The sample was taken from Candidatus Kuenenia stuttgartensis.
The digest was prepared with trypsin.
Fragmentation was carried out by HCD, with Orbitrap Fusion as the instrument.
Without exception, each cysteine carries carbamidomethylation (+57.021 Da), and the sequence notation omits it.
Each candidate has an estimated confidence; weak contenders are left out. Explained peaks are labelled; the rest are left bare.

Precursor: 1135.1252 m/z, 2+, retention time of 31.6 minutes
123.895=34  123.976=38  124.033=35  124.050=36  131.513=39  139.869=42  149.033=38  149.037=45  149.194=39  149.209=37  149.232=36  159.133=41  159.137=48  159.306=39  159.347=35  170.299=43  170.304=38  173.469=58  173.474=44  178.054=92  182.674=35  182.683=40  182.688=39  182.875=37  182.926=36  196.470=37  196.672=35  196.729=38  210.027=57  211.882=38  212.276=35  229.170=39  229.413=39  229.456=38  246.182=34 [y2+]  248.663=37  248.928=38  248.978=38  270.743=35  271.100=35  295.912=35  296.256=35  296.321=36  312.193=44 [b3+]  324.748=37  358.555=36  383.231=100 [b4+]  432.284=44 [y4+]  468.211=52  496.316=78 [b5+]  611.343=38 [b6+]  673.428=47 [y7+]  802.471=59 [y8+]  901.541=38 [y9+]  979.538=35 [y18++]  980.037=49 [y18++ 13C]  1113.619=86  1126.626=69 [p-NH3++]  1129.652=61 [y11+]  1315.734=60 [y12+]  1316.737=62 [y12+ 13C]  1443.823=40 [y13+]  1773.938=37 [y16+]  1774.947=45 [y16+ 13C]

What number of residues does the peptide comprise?
Residue count: 21.

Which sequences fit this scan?
#1 TPIAIDSQKWDIVEAGLSVVK | 99%

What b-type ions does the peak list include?
b3, b4, b5 and b6.

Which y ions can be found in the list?
y2, y4, y7, y8, y9, y11, y12, y13, y16 and y18.